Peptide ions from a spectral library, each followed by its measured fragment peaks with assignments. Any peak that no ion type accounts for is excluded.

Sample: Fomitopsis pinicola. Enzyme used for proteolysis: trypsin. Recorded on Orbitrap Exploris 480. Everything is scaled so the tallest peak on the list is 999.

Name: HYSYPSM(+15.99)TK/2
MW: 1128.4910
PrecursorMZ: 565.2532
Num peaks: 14
129.102 999 y1-H2O
130.087 245 y1-NH3
136.076 283 imm. Y
147.113 406 y1
248.161 188 y2
273.135 961 a2
301.131 859 b2
515.285 393 y5-CH4SO
551.227 155 b4
579.281 427 y5
765.379 412 y7-CH4SO
829.375 246 y7
928.440 395 y8-CH4SO
992.447 191 y8
Probability: 99%

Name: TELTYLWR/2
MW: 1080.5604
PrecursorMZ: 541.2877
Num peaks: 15
136.076 664 imm. Y
159.092 81 imm. W
175.119 339 y1
197.129 84 internal LT-H2O
203.103 999 a2
215.139 158 internal LT
231.097 850 b2
344.175 148 y2-NH3
360.191 104 internal LTY-H2O
361.198 126 y2
378.201 68 internal LTY
474.282 189 y3
637.346 401 y4
738.394 822 y5
851.477 880 y6
Probability: 99%

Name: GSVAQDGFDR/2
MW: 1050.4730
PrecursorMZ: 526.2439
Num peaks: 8
175.120 629 y1
226.119 547 b3-H2O
244.127 301 b3
419.205 425 y3-H2O
494.238 512 y4
609.262 560 y5
737.331 377 y6
808.357 999 y7
Probability: 99%

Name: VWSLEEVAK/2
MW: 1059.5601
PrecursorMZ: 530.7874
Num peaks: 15
129.102 339 y1-H2O
130.086 108 y1-NH3
147.113 155 y1
159.092 579 imm. W
201.123 116 y2-NH3
218.151 189 y2
258.160 554 a2
286.155 167 b2
317.218 165 y3
330.165 122 internal SLE
459.209 171 internal SLEE
558.273 100 y5-NH3
688.393 178 y6
775.422 999 y7
961.504 233 y8
Probability: 99%